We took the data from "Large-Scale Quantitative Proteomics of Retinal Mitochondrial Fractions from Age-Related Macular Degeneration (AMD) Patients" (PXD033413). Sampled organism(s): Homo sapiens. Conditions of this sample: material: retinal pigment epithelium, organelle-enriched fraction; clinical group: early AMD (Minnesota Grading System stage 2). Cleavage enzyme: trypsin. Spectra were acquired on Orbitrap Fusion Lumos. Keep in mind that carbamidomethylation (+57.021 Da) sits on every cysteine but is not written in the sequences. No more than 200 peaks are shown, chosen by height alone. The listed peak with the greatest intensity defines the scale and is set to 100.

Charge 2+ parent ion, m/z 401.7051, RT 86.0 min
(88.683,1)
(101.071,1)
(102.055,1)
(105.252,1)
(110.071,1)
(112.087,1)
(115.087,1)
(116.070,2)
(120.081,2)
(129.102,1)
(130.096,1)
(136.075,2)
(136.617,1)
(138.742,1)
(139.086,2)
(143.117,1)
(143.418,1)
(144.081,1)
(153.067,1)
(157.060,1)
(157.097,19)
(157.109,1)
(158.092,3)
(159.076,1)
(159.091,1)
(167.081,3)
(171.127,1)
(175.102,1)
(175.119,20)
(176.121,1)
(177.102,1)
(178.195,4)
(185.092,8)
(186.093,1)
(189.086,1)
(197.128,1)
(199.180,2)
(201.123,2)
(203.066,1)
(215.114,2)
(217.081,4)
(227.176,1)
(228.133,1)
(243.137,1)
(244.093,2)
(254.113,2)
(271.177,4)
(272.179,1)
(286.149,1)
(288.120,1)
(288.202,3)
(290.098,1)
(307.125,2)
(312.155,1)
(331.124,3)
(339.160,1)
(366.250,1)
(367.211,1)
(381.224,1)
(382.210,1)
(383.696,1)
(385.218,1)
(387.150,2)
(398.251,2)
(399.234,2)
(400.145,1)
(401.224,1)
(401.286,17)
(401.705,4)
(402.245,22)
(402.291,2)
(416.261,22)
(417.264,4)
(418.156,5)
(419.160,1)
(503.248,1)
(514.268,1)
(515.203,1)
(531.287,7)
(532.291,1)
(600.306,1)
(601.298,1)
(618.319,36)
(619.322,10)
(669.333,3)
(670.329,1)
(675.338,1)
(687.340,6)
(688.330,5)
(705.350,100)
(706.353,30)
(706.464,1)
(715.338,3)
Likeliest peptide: PSSDQIR (confidence 99%)
Elemental formula: C32H55N11O13
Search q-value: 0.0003
Taxon: Homo sapiens
Observed mass: 801.396 Da
Explained peaks:
y1 175.119
y2 288.202
y3 416.261
y4 531.287
y5 618.319
y6 705.350
b2 185.092
b4 387.150
b5 515.203
y1-H2O 157.109
y1-NH3 158.092
y2-NH3 271.177
y3-H2O 398.251
y3-NH3 399.234
y5-H2O 600.306
y5-NH3 601.298
y6-H2O 687.340
y6-NH3 688.330
b2-H2O 167.081
b3-H2O 254.113
a2 157.097
p++ 401.705
internal-SD 203.066
internal-DQ 244.093
internal-SSD 290.098
internal-SDQ 331.124
internal-SSDQ 418.156
imm(Q) 101.071
imm(R-NH3) 112.087
y1 iso1 176.121
b2 iso1 186.093
y2-NH3 iso1 272.179
y3 iso1 417.264
internal-SSDQ iso1 419.160
y4 iso1 532.291
y5 iso1 619.322
y6 iso1 706.353